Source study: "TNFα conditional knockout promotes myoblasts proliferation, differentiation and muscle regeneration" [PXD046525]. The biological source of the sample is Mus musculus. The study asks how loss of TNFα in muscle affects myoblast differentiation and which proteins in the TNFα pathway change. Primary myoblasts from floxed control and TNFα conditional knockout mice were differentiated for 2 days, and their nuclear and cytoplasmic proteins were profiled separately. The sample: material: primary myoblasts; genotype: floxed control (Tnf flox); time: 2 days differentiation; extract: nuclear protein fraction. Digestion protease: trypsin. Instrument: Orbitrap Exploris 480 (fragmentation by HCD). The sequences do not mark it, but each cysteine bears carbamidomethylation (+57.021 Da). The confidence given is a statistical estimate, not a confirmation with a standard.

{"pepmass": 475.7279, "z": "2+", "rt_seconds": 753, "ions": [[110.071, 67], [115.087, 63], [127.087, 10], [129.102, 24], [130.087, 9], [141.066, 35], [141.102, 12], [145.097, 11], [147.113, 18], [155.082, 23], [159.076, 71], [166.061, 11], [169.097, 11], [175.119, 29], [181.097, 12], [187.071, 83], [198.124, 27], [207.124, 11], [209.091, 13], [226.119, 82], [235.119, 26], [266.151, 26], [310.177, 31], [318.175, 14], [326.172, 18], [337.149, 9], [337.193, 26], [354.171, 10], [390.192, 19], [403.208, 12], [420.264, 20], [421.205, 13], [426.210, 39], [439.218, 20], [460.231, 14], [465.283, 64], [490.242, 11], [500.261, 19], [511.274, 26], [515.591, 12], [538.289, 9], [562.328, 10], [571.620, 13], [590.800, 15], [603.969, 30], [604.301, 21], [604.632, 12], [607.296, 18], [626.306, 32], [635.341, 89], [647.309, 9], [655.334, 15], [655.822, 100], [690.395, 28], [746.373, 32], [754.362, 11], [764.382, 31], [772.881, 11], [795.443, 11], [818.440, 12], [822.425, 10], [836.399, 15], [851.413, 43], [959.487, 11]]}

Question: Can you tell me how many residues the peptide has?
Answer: It contains 8 residues.

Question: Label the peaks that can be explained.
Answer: y1 +K (147.113); y2 +Y (310.177); y3 +E (439.218); y4 +V (538.289); y5 +P (635.341); y5^2 (318.175); y6 +E (764.382); b2 +GE (187.071); y1-H2O (129.102); y1-NH3 (130.087); y3-H2O (421.205); y6-H2O (746.373); a2 (159.076); internal-EPV (326.172)

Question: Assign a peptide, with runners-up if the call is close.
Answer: GEEPVEYK
Reliability: near certain, 99%